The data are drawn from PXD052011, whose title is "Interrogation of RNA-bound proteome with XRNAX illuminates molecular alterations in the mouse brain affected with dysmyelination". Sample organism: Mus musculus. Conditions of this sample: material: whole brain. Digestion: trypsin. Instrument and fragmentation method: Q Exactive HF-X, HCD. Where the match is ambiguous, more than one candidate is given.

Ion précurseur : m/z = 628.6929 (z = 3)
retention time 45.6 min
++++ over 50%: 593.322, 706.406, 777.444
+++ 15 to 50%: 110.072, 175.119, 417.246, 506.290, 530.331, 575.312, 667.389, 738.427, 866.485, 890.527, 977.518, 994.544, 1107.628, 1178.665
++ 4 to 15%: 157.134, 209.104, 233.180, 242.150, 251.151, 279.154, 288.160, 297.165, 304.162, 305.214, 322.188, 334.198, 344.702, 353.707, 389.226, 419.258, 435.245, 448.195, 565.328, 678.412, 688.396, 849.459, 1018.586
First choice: (tmtpro)-NSSLALQQAHLLER
How sure: 0.99
Other possibilities: n/a
Modifications: a TMTpro tag on the N-terminus | Error: +1.0 ppm | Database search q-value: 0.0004 | Species: Mus musculus | Neutral mass: 1883.057 Da | Order not fixed by the main ion series: none
What each peak is:
175.119	y1
304.162	y2
417.246	y3
530.331	y4
667.389	y5
334.198	y5 2+
738.427	y6
866.485	y7
994.544	y8
1107.628	y9
1178.665	y10
419.258	b1
506.290	b2
593.322	b3
706.406	b4
777.444	b5
890.527	b6
1018.586	b7
849.459	y7-NH3
977.518	y8-NH3
575.312	b3-H2O
688.396	b4-H2O
565.328	a3
678.412	a4
209.104	internal AH
242.150	internal LQ
251.151	internal HL
322.188	internal AHL
110.072	Imm-H
305.214	tag ion